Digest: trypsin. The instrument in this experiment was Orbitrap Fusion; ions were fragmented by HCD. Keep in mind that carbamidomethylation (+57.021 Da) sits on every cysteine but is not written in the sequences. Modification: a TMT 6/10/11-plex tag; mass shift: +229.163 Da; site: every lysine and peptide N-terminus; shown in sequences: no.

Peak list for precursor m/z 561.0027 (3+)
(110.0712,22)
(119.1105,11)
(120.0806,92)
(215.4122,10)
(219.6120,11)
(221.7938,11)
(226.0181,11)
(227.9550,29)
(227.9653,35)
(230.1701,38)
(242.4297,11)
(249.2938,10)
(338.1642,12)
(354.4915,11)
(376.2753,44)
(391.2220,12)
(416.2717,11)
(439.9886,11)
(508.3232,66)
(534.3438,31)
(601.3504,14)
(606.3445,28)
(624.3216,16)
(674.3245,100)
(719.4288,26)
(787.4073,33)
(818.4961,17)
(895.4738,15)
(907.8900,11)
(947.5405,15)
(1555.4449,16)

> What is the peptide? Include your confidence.
QTFIVETVASK (almost certain, 99%)

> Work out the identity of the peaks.
imm(F)	120.0806
y1	376.2753
intact tag	230.1701
y3	534.3438
b3	606.3445
b4	719.4288
b5	818.4961
b6	947.5405

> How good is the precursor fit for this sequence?
Calculation gives m/z 561.0027, hence an error of -0.1 ppm.

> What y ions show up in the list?
y1 and y3.